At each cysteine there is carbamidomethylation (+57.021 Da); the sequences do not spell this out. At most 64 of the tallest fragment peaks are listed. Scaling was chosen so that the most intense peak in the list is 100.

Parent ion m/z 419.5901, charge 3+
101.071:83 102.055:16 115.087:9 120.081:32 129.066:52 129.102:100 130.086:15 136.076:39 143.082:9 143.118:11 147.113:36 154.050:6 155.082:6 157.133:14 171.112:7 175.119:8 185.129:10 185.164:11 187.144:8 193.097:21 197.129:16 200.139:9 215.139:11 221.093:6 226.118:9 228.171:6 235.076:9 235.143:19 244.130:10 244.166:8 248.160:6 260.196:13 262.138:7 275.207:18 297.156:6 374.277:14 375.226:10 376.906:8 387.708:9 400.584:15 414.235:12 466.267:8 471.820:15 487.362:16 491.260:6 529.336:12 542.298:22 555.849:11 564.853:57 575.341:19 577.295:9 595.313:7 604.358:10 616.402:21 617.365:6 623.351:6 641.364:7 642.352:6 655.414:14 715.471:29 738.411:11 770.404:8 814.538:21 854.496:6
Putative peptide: GAADKVVELVKK - firm, 99%
Modified residues: none
Theoretical neutral mass: 1255.7500 Da
Backbone bonds with an ion: 11 of 11
Neutral mass: 1255.748 Da
Order not shown by the fragments: none
What each peak is:
147.113 → y1
275.207 → y2
374.277 → y3
487.362 → y4
616.402 → y5
715.471 → y6
814.538 → y7
471.820 → y8^2
529.336 → y9^2
564.853 → y10^2
376.906 → y10^3
400.584 → y11^3
129.066 → b2
542.298 → b6
641.364 → b7
770.404 → b8
129.102 → y1-18
130.086 → y1-17
555.849 → y10-18^2
623.351 → b7-18
101.071 → a2
115.087 → int. AA-28
143.082 → int. AA
228.171 → int. KV
244.130 → int. DK
414.235 → int. ADKV
102.055 → imm(E)

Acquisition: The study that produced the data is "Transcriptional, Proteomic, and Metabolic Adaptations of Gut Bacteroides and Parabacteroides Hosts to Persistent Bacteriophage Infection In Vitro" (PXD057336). Peptides were produced with trypsin as the protease. MS instrument: Orbitrap Exploris 480 | fragmentation: HCD.